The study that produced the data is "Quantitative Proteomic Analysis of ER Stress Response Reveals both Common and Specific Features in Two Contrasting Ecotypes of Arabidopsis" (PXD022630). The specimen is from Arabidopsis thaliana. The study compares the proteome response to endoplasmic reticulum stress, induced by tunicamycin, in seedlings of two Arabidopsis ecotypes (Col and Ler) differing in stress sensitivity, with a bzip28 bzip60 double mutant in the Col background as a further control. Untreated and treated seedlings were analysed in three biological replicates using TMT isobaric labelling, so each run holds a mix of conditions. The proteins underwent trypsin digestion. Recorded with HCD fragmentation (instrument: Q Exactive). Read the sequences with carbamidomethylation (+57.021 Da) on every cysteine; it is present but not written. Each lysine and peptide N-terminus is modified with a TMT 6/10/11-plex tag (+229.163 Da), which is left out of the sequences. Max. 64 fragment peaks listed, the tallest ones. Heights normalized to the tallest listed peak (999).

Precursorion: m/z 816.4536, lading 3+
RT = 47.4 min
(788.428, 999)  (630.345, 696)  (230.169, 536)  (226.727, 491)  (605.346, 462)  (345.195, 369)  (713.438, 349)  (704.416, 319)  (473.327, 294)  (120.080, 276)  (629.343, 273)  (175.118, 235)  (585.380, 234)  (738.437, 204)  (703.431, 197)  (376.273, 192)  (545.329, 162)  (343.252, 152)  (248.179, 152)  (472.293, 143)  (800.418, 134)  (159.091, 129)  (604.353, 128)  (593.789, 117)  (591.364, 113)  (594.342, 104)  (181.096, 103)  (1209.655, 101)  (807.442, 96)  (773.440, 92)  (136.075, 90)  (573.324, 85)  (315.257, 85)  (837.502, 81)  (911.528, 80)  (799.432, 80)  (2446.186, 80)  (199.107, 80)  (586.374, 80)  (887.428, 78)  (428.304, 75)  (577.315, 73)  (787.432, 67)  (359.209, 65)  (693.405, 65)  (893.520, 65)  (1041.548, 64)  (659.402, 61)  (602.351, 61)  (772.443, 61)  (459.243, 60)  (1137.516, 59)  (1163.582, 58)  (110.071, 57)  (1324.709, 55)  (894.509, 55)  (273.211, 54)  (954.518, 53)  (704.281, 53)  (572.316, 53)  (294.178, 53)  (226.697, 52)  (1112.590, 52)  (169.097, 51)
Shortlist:
#1 EIIQPTIVDPASFNVW[Dioxidation]K	probable
Elemental formula: C108[13C]8H181N23[15N]2O32
Calculated monoisotopic mass: 2446.3514 Da
Mass error: -5.1 ppm
Share of listed intensity explained: 28%
Observed mass: 2446.339 Da
Explained peaks: 120.08 immonium F, 159.09 immonium W, 230.17 tag ion, 359.21 b1, 376.27 y1, 472.29 b2, 577.32 y2-NH3, 585.38 b3, 586.37 b3 isotope, 594.34 y2, 693.41 y3, 713.44 b4, 807.44 y4, 893.52 b6-H2O, 894.51 b6-NH3, 911.53 b6, 954.52 y5, 1041.55 y6, 1112.59 y7, 1209.66 y8